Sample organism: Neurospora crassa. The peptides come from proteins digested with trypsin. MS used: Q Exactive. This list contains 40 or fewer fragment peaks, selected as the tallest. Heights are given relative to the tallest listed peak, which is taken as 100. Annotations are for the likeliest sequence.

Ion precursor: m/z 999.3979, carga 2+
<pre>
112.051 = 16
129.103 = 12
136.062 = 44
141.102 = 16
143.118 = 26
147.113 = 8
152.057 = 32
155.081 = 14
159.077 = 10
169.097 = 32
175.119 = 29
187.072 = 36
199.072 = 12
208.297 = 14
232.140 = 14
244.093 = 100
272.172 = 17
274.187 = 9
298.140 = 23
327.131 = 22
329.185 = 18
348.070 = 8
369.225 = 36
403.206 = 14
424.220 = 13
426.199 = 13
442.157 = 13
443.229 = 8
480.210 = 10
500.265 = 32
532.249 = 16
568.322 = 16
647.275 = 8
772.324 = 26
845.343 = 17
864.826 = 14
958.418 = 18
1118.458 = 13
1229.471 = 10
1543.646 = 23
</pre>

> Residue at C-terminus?
Arginine, written R.

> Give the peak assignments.
159.08 [a2], 175.12 [y1], 187.07 [b2], 232.14 [y2], 244.09 [b3], 298.14 [int PAE], 403.21 [y4], 426.20 [int PAEQ], 532.25 [y5], 647.28 [y6], 772.32 [y14-H3PO4 2+], 845.34 [y8-H3PO4], 958.42 [y9-H3PO4], 1118.46 [y10-H3PO4], 1543.65 [y14-H3PO4]

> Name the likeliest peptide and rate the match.
DAGIPAEQC(cam)IS(ph)EDEGNGR
Confidence in the match: confident

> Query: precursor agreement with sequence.
The m/z calculates to 999.3990, so the error is -1.1 ppm.

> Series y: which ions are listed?
y1, y2, y4, y5 and y6.

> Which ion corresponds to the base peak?
m/z 244.093, ion b3, the first 3 residues (DAG), charge 1+.

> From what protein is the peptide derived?
C6 finger domain-containing protein (NCU01243, Q7S783), residues 533 to 550.